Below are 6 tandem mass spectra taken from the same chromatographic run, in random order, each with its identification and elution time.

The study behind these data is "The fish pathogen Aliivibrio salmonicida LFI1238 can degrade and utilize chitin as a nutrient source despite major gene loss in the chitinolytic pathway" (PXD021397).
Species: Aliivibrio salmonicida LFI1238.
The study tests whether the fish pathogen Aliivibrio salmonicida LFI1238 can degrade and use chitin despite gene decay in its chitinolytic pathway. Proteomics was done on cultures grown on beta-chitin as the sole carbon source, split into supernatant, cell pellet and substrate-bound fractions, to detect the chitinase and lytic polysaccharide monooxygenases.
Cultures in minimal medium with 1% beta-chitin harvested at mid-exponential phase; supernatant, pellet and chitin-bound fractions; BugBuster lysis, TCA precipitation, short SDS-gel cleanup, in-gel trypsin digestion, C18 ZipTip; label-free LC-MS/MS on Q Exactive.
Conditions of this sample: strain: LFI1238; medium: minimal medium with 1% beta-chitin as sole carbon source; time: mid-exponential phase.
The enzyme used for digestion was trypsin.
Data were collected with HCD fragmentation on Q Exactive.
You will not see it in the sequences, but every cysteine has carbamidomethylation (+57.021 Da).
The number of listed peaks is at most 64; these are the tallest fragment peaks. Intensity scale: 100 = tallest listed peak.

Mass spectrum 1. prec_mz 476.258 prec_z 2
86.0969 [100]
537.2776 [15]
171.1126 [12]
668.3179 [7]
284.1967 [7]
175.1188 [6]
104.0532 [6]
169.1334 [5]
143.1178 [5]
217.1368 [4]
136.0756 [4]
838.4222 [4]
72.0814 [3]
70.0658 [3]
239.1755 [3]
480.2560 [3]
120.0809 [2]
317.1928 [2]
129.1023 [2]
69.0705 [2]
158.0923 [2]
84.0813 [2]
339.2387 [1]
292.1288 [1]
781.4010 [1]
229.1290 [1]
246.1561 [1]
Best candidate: IGLMGYAAR [99%]
Marked peaks: 86.0969 = imm L/I, 104.0532 = imm M, 136.0756 = imm Y, 143.1178 = a2, 158.0923 = y1-NH3, 171.1126 = b2, 175.1188 = y1, 229.1290 = y2-NH3, 246.1561 = y2, 284.1967 = b3, 292.1288 = internal-GYA, 317.1928 = y3, 480.2560 = y4, 537.2776 = y5, 668.3179 = y6, 781.4010 = y7, 838.4222 = y8
tR = 27.8 min

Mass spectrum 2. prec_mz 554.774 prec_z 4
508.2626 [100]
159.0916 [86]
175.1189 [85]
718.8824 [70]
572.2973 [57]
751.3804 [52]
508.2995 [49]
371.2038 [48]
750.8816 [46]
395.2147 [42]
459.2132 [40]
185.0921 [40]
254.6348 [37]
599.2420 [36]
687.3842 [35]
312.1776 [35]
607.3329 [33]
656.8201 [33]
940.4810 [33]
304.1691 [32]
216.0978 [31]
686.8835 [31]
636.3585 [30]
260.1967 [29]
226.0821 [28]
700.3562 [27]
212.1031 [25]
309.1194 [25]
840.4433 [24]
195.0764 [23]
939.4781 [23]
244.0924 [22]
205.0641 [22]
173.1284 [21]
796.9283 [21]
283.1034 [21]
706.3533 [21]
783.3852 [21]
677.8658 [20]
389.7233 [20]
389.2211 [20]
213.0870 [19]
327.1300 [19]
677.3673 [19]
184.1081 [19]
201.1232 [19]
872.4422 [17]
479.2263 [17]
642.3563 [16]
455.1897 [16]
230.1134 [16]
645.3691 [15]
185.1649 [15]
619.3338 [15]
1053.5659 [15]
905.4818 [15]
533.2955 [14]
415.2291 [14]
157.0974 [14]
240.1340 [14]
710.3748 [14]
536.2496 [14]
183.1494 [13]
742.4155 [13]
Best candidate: QTNESGVM[+15.9949]TRPIWQLM[+15.9949]HR [99%]
Marked peaks: 159.0916 = imm W, 175.1189 = y1, 212.1031 = b2-H2O, 213.0870 = b2-NH3, 230.1134 = b2, 312.1776 = y2, 327.1300 = b3-NH3, 395.2147 = y3-CH4SO, 455.1897 = b4-H2O, 459.2132 = y3, 508.2995 = y4-CH4SO, 572.2973 = y4, 599.2420 = b6-H2O, 636.3585 = y5-CH4SO, 645.3691 = y10-CH4SO++, 656.8201 = b12-H2O++, 677.3673 = y10++, 677.8658 = y10++ M+1, 700.3562 = y5, 718.8824 = y11-CH4SO++, 750.8816 = y11++, 751.3804 = y11++ M+1, 840.4433 = y14-CH4SO++, 872.4422 = y14++
Likely co-fragmented peptide: RVDHVIGVSYSADLK (3+), giving 260.1967 = y2, 371.2038 = b3, 508.2626 = b4, 533.2955 = y5, 607.3329 = b5, 783.3852 = y7, 939.4781 = y9
tR = 21.3 min

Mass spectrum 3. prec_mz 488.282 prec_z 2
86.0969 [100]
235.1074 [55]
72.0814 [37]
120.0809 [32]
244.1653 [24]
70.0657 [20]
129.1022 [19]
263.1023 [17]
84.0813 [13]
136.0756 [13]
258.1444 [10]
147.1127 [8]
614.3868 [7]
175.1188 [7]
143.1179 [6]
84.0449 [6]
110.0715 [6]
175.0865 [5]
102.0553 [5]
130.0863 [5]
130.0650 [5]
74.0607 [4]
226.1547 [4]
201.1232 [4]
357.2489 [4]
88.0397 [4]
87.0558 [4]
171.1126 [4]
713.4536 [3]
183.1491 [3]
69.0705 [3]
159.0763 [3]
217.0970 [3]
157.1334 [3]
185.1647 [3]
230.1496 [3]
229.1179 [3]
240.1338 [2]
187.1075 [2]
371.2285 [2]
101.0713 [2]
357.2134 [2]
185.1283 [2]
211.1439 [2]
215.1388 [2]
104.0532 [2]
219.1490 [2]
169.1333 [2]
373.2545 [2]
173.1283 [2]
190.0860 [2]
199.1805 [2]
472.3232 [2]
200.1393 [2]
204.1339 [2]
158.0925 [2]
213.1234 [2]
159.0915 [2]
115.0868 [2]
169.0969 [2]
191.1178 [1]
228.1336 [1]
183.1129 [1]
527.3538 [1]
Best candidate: DFVSAVLPK [99%]
Marked peaks: 70.0657 = imm P, 72.0814 = imm V, 84.0813 = imm K-NH3, 86.0969 = imm L/I, 88.0397 = a1, 120.0809 = imm F, 129.1022 = y1-H2O, 130.0863 = y1-NH3, 143.1179 = internal-AV-CO, 147.1127 = y1, 159.0763 = internal-SA, 169.0969 = internal-VS-H2O, 171.1126 = internal-AV, 183.1491 = internal-LP-CO, 187.1075 = internal-VS, 211.1439 = internal-LP, 226.1547 = y2-H2O, 235.1074 = a2, 240.1338 = internal-VSA-H2O, 244.1653 = y2, 258.1444 = internal-VSA, 263.1023 = b2, 357.2134 = internal-VSAV, 357.2489 = y3, 371.2285 = internal-SAVL, 527.3538 = y5, 614.3868 = y6, 713.4536 = y7
tR = 42.7 min

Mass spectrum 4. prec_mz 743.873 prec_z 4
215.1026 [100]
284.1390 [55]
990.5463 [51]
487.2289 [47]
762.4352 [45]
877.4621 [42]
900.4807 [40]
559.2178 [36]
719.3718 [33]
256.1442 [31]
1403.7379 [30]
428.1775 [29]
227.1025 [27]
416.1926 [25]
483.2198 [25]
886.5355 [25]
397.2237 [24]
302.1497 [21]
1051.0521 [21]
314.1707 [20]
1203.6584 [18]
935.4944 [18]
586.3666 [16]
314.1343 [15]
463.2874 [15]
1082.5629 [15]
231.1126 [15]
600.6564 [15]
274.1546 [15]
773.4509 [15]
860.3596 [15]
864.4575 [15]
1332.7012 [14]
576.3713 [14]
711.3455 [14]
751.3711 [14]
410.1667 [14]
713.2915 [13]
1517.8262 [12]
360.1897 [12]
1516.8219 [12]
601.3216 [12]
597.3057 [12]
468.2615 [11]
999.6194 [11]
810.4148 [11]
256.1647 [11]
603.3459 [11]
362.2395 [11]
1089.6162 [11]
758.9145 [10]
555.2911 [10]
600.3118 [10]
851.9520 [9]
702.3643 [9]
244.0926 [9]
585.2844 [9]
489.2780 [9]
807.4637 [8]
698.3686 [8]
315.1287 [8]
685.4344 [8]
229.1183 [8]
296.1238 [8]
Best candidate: DVVPESNMPGFPWLAENVLDGELTSKK [99%]
Marked peaks: 215.1026 = b2, 296.1238 = internal-PES-H2O, 302.1497 = internal-PGF, 314.1343 = internal-PES, 314.1707 = b3, 315.1287 = internal-AEN, 362.2395 = y3, 397.2237 = internal-PWL, 428.1775 = internal-PESN, 463.2874 = y4, 468.2615 = internal-PWLA, 559.2178 = internal-PESNM, 576.3713 = y5, 585.2844 = internal-PGFPW, 597.3057 = internal-PWLAE, 600.6564 = y16+++, 698.3686 = internal-PGFPWL, 711.3455 = internal-PWLAEN, 758.9145 = y14++, 762.4352 = y7, 851.9520 = y15++, 877.4621 = y8, 900.4807 = y16++, 990.5463 = y9, 1051.0521 = y19++, 1089.6162 = y10, 1203.6584 = y11, 1332.7012 = y12, 1403.7379 = y13, 1516.8219 = y14, 1517.8262 = y14 M+1
tR = 63.2 min

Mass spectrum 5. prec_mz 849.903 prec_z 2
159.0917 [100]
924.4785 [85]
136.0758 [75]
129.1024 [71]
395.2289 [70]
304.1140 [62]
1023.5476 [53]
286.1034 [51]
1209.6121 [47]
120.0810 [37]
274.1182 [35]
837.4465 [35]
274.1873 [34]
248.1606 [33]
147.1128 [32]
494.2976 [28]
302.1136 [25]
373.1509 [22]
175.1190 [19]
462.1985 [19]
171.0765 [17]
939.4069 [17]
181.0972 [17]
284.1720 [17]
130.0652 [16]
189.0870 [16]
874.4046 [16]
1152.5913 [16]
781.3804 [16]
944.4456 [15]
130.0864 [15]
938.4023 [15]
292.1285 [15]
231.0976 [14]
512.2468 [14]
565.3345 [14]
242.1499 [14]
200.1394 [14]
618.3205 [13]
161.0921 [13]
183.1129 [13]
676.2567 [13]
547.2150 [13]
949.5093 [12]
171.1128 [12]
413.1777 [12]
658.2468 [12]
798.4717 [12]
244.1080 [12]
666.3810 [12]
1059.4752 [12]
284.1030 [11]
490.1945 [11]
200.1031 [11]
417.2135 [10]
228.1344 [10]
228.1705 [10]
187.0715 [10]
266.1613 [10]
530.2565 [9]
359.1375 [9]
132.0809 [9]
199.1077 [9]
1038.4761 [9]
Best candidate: TSDWGEVSGNTAVFTK [99%]
Marked peaks: 120.0810 = imm F, 129.1024 = y1-H2O, 130.0864 = y1-NH3, 147.1128 = y1, 159.0917 = imm W, 161.0921 = a2, 171.0765 = b2-H2O, 171.1128 = internal-AV, 187.0715 = internal-GE, 189.0870 = b2, 244.1080 = internal-WG, 248.1606 = y2, 274.1182 = internal-DW-CO, 286.1034 = b3-H2O, 302.1136 = internal-DW, 304.1140 = b3, 359.1375 = internal-DWG, 373.1509 = internal-WGE, 395.2289 = y3, 462.1985 = a4, 490.1945 = b4, 494.2976 = y4, 547.2150 = b5, 565.3345 = y5, 658.2468 = b6-H2O, 666.3810 = y6, 676.2567 = b6, 837.4465 = y8, 924.4785 = y9, 1023.5476 = y10, 1152.5913 = y11, 1209.6121 = y12
tR = 33.5 min

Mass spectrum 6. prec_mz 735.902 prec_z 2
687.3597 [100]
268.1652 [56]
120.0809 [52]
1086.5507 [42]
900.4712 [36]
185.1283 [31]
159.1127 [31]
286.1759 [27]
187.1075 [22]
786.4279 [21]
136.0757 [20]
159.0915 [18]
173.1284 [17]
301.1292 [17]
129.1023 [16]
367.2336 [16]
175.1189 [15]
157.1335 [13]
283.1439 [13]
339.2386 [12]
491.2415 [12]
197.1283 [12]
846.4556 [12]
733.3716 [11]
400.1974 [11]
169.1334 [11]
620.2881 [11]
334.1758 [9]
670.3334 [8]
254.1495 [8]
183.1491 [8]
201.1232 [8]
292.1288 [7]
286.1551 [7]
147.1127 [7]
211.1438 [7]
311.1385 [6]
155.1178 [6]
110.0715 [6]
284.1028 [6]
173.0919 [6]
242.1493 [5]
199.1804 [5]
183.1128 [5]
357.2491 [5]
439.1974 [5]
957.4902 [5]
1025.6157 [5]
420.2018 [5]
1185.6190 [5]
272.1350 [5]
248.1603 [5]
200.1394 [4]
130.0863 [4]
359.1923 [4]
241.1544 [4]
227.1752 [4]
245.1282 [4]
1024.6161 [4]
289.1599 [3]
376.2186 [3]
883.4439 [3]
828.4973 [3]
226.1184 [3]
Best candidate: IATVWNVPVAMNR [99%]
Marked peaks: 157.1335 = a2, 159.0915 = imm W, 169.1334 = internal-VP-CO, 173.0919 = internal-AT, 173.1284 = internal-TV-CO, 175.1189 = y1, 183.1128 = internal-TV-H2O, 185.1283 = b2, 197.1283 = internal-VP, 201.1232 = internal-TV, 268.1652 = b3-H2O, 272.1350 = y2-NH3, 286.1551 = internal-VW, 286.1759 = b3, 289.1599 = y2, 301.1292 = internal-WN, 367.2336 = b4-H2O, 400.1974 = internal-VWN, 420.2018 = y3, 491.2415 = y4, 670.3334 = y6-NH3, 687.3597 = y6, 786.4279 = y7, 883.4439 = y8-NH3, 900.4712 = y8, 1086.5507 = y9, 1185.6190 = y10
tR = 41.4 min